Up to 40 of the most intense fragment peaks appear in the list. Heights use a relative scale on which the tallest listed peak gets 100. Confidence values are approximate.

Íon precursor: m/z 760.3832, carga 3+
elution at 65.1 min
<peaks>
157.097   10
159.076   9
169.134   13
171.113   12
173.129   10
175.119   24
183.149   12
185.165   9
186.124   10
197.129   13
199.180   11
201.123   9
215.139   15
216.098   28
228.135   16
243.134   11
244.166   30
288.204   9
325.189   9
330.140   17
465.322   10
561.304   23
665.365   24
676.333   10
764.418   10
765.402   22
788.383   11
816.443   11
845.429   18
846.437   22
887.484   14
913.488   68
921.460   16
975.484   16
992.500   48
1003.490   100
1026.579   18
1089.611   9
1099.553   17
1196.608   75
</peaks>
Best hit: GLELQAQQSQPPDASC(+57.02)LPALR
Conf.: 90%
Competing matches: none
Modifications: carbamidomethylation on C16
Chemical formula: C96H159N29O33S
Backbone bonds with an ion: 7 of 20
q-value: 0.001
Protein match: Pitrilysin metallopeptidase 1 (PITRM1, A0AC11B6G7)
Taxon: Ovis aries
Order taken from the database: G1-L2, E3-Q10, P12-D13, S15-A19
Labelled peaks: 171.113 b2, 175.119 y1, 288.204 y2, 816.443 y7, 887.484 y8, 1099.553 y10, 1196.608 y11

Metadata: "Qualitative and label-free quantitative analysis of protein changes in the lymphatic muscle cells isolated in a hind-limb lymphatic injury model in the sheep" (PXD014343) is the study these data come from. Sample: Ovis aries. Protease for the digest: trypsin. Measurements were performed with Q Exactive as the instrument.